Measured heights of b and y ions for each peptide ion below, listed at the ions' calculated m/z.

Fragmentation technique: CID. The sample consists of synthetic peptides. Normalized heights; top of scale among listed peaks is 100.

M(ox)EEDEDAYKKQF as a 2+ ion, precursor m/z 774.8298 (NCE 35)
277.085 | 37 "b2"; 294.145 | 11 "y2"; 406.128 | 27 "b3"; 422.240 | 40 "y3"; 450.235 | 5 "y7^2"; 514.756 | 21 "y8^2"; 521.155 | 64 "b4"; 550.335 | 37 "y4"; 564.214 | 2 "b9^2"; 572.269 | 15 "y9^2"
628.261 | 45 "b10^2"; 636.791 | 50 "y10^2"; 650.197 | 15 "b5"; 692.290 | 98 "b11^2"; 701.312 | 56 "y11^2"; 713.398 | 45 "y5"; 765.224 | 64 "b6"; 784.435 | 25 "y6"; 836.261 | 18 "b7"; 899.462 | 34 "y7"
999.325 | 11 "b8"; 1028.505 | 100 "y8"; 1127.420 | 11 "b9"; 1143.532 | 50 "y9"; 1255.515 | 34 "b10"; 1272.574 | 19 "y10"; 1401.617 | 1 "y11"

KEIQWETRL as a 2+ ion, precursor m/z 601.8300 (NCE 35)
250.147 | 1 "b4^2"; 258.145 | 14 "b2"; 288.203 | 6 "y2"; 343.187 | 2 "b5^2"; 371.229 | 22 "b3"; 389.251 | 83 "y3"; 407.708 | 4 "b6^2"; 416.719 | 2 "y6^2"; 458.232 | 1 "b7^2"; 473.261 | 1 "y7^2"
499.287 | 6 "b4"; 518.293 | 42 "y4"; 536.283 | 66 "b8^2"; 537.783 | 5 "y8^2"; 685.367 | 8 "b5"; 704.373 | 96 "y5"; 814.409 | 52 "b6"; 832.431 | 78 "y6"; 915.457 | 4 "b7"; 945.515 | 100 "y7"
1071.558 | 1 "b8"; 1074.558 | 78 "y8"

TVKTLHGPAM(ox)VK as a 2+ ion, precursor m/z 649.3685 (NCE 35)
201.123 | 2 "b2"; 246.181 | 3 "y2"; 329.218 | 6 "b3"; 369.219 | 1 "b7^2"; 378.197 | 4 "y7^2"; 393.217 | 3 "y3"; 417.745 | 1 "b8^2"; 430.266 | 11 "b4"; 453.264 | 3 "b9^2"; 464.254 | 2 "y4"
485.263 | 6 "y9^2"; 526.781 | 10 "b10^2"; 543.350 | 22 "b5"; 549.310 | 98 "y10^2"; 561.307 | 19 "y5"; 576.316 | 21 "b11^2"; 598.845 | 7 "y11^2"; 618.328 | 100 "y6"; 680.409 | 55 "b6"; 737.430 | 19 "b7"
755.387 | 65 "y7"; 834.483 | 1 "b8"; 868.471 | 24 "y8"; 905.520 | 17 "b9"; 969.519 | 42 "y9"; 1052.556 | 10 "b10"; 1097.614 | 12 "y10"; 1151.624 | 8 "b11"

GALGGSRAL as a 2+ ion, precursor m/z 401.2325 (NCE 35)
129.066 | 1 "b2"; 203.139 | 3 "y2"; 223.640 | 1 "y4^2"; 242.150 | 23 "b3"; 252.150 | 1 "y5^2"; 280.661 | 1 "y6^2"; 299.171 | 19 "b4"; 300.167 | 3 "b7^2"; 337.203 | 100 "y7^2"; 356.193 | 5 "b5"
359.240 | 4 "y3"; 372.722 | 1 "y8^2"; 443.225 | 2 "b6"; 446.272 | 11 "y4"; 503.294 | 43 "y5"; 560.315 | 80 "y6"; 599.326 | 6 "b7"; 670.363 | 11 "b8"; 673.399 | 7 "y7"; 744.436 | 1 "y8"

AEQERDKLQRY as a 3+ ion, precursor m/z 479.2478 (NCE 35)
182.081 | 5 "y1"; 201.087 | 16 "b2"; 290.166 | 7 "y4^2"; 307.648 | 1 "b5^2"; 329.146 | 4 "b3"; 338.182 | 3 "y2"; 354.214 | 20 "y5^2"; 365.162 | 1 "b6^2"; 411.727 | 5 "y6^2"; 429.209 | 5 "b7^2"
458.188 | 5 "b4"; 466.241 | 30 "y3"; 485.751 | 3 "b8^2"; 489.778 | 32 "y7^2"; 549.781 | 1 "b9^2"; 554.299 | 33 "y8^2"; 579.325 | 36 "y4"; 614.289 | 2 "b5"; 618.328 | 100 "y9^2"; 627.831 | 2 "b10^2"
682.849 | 17 "y10^2"; 707.420 | 6 "y5"; 729.316 | 11 "b6"; 822.447 | 1 "y6"; 857.411 | 5 "b7"; 970.495 | 1 "b8"

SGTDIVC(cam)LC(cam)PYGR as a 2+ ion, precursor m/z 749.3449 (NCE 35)
232.140 | 5 "y2"; 246.108 | 7 "b3"; 361.135 | 11 "b4"; 383.189 | 2 "y6^2"; 395.204 | 6 "y3"; 463.205 | 13 "y7^2"; 474.219 | 18 "b5"; 492.257 | 67 "y4"; 569.281 | 3 "y9^2"; 573.288 | 27 "b6"
626.794 | 8 "y10^2"; 652.287 | 74 "y5"; 677.318 | 5 "y11^2"; 733.319 | 7 "b7"; 765.371 | 27 "y6"; 846.403 | 24 "b8"; 925.402 | 100 "y7"; 1006.433 | 34 "b9"; 1024.470 | 76 "y8"; 1103.486 | 9 "b10"
1137.554 | 6 "y9"; 1252.581 | 27 "y10"; 1266.549 | 7 "b11"; 1323.571 | 4 "b12"

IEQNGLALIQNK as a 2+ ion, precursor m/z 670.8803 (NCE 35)
243.134 | 17 "b2"; 261.156 | 17 "y2"; 371.193 | 35 "b3"; 389.214 | 51 "y3"; 400.255 | 1 "y7^2"; 428.766 | 1 "y8^2"; 485.235 | 15 "b4"; 502.298 | 93 "y4"; 542.257 | 11 "b5"; 549.817 | 77 "y10^2"
614.338 | 14 "y11^2"; 615.382 | 77 "y5"; 655.341 | 24 "b6"; 686.420 | 100 "y6"; 726.378 | 21 "b7"; 799.504 | 22 "y7"; 839.462 | 40 "b8"; 856.525 | 47 "y8"; 952.546 | 46 "b9"; 970.568 | 43 "y9"
1080.605 | 18 "b10"; 1098.627 | 28 "y10"; 1194.648 | 6 "b11"; 1227.669 | 2 "y11"

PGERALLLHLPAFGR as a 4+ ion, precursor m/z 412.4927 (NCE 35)
155.081 | 1 "b2"; 175.119 | 1 "y1"; 190.108 | 1 "y3^2"; 220.616 | 1 "b4^2"; 225.627 | 1 "y4^2"; 232.140 | 1 "y2"; 256.135 | 1 "b5^2"; 274.153 | 100 "y5^2"; 284.124 | 1 "b3"; 304.180 | 1 "y8^3"
312.677 | 1 "b6^2"; 329.863 | 21 "b9^3"; 330.695 | 12 "y6^2"; 367.557 | 39 "b10^3"; 369.219 | 1 "b7^2"; 379.209 | 12 "y3"; 379.569 | 12 "y10^3"; 399.224 | 1 "y7^2"; 399.908 | 1 "b11^3"; 403.249 | 1 "y11^3"
423.587 | 2 "b12^3"; 425.761 | 3 "b8^2"; 440.225 | 1 "b4"; 450.246 | 10 "y4"; 455.282 | 1 "y12^3"; 455.767 | 1 "y8^2"; 472.610 | 1 "b13^3"; 491.617 | 1 "b14^3"; 494.290 | 83 "b9^2"; 498.296 | 2 "y13^3"
511.262 | 1 "b5"; 512.309 | 2 "y9^2"; 517.304 | 10 "y14^3"; 547.299 | 57 "y5"; 550.832 | 66 "b10^2"; 568.851 | 1 "y10^2"; 599.359 | 1 "b11^2"; 604.369 | 1 "y11^2"; 624.346 | 1 "b6"; 634.877 | 1 "b12^2"
660.383 | 1 "y6"; 736.922 | 1 "b14^2"; 737.430 | 1 "b7"; 797.442 | 1 "y7"; 850.515 | 8 "b8"; 987.573 | 1 "b9"

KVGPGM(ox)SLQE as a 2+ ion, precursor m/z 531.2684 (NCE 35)
148.060 | 1 "y1"; 228.171 | 8 "b2"; 276.119 | 20 "y2"; 285.192 | 7 "b3"; 337.171 | 1 "b7^2"; 382.245 | 1 "b4"; 389.203 | 4 "y3"; 393.713 | 6 "b8^2"; 439.266 | 2 "b5"; 457.742 | 78 "b9^2"
476.235 | 12 "y4"; 586.302 | 22 "b6"; 623.271 | 2 "y5"; 673.334 | 10 "b7"; 680.292 | 1 "y6"; 777.345 | 14 "y7"; 786.418 | 100 "b8"; 834.366 | 32 "y8"; 914.476 | 50 "b9"; 933.435 | 1 "y9"

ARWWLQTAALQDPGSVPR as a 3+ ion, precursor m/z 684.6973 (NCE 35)
228.146 | 1 "b2"; 258.150 | 1 "y5^2"; 272.172 | 43 "y2"; 306.677 | 17 "y6^2"; 357.198 | 6 "b5^2"; 364.190 | 4 "y7^2"; 371.240 | 12 "y3"; 414.225 | 1 "b3"; 421.227 | 2 "b6^2"; 428.220 | 11 "y8^2"
458.272 | 9 "y4"; 471.751 | 3 "b7^2"; 484.762 | 11 "y9^2"; 507.269 | 12 "b8^2"; 515.294 | 7 "y5"; 520.280 | 12 "y10^2"; 542.788 | 42 "b9^2"; 555.799 | 4 "y11^2"; 599.330 | 91 "b10^2"; 600.304 | 19 "b4"
606.323 | 5 "y12^2"; 612.346 | 82 "y6"; 663.359 | 61 "b11^2"; 670.352 | 5 "y13^2"; 713.388 | 11 "b5"; 720.873 | 78 "b12^2"; 727.373 | 68 "y7"; 769.399 | 4 "b13^2"; 797.910 | 10 "b14^2"; 819.934 | 1 "y15^2"
841.426 | 27 "b15^2"; 841.447 | 27 "b6"; 855.432 | 62 "y8"; 890.960 | 100 "b16^2"; 912.973 | 3 "y16^2"; 939.487 | 2 "b17^2"; 942.494 | 4 "b7"; 968.516 | 17 "y9"; 1013.532 | 14 "b8"; 1039.553 | 14 "y10"
1084.569 | 23 "b9"; 1110.590 | 1 "y11"; 1197.653 | 10 "b10"; 1211.638 | 1 "y12"; 1325.711 | 2 "b11"; 1440.738 | 5 "b12"; 1537.791 | 1 "b13"

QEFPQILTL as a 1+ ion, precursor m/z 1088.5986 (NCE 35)
346.234 | 1 "y3"; 405.177 | 7 "b3"; 459.318 | 2 "y4"; 502.230 | 6 "b4"; 587.376 | 1 "y5"; 630.288 | 6 "b5"; 684.429 | 100 "y6"; 743.372 | 42 "b6"; 831.497 | 50 "y7"; 856.456 | 72 "b7"
957.504 | 44 "b8"; 960.540 | 1 "y8"

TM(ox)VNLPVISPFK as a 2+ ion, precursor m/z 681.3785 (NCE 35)
249.090 | 16 "b2"; 294.181 | 2 "y2"; 348.159 | 11 "b3"; 391.234 | 16 "y3"; 394.239 | 1 "y7^2"; 462.202 | 8 "b4"; 478.266 | 49 "y4"; 507.803 | 1 "y9^2"; 557.337 | 9 "y10^2"; 575.286 | 40 "b5"
591.350 | 9 "y5"; 630.855 | 3 "y11^2"; 672.339 | 6 "b6"; 690.419 | 2 "y6"; 771.407 | 5 "b7"; 787.471 | 100 "y7"; 884.491 | 26 "b8"; 900.555 | 17 "y8"; 971.523 | 9 "b9"; 1014.598 | 37 "y9"
1068.576 | 1 "b10"; 1113.667 | 53 "y10"; 1215.644 | 2 "b11"; 1260.702 | 1 "y11"